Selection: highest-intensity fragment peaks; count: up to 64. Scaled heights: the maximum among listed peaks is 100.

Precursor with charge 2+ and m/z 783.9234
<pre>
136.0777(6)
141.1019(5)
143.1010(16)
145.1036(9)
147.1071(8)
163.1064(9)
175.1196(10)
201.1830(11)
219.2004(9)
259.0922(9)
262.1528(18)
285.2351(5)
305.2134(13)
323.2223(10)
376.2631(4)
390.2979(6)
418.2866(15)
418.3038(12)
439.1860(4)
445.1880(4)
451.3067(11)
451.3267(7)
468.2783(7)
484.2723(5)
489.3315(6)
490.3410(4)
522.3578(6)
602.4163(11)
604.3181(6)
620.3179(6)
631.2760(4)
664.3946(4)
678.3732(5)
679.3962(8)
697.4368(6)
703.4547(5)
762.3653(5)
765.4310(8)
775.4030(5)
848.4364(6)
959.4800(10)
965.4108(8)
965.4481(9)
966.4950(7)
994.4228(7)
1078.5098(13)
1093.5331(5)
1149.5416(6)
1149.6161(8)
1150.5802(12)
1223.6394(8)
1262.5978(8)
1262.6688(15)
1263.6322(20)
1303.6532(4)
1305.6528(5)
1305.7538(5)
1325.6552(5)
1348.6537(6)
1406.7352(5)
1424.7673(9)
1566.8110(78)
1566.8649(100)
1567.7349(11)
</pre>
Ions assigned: 175.1196 y1 +R | 262.1528 y2 +S | 965.4481 y8 | 1078.5098 y9 +L | 1149.5416 y10 +A | 418.3038 b1 +(itraq8)-L | 489.3315 b2 +A | 602.4163 b3 +L | 703.4547 b4 +T | 390.2979 a1 | 775.4030 parent-NH3 2+ | 305.2134 intact tag
Top hit: (itraq8)-LALTMENLDSR
Reliability: confident, 98%
Molecular formula: C59[13C]7H115N18[15N]O22S; Precursor mass error: -4.3 ppm; Bonds covered: 6 of 10; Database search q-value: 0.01; Precursor neutral mass: 1565.832 Da

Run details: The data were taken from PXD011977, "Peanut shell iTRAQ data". Sample species: Arachis hypogaea. The sample was digested using trypsin. Acquired on TripleTOF 5600.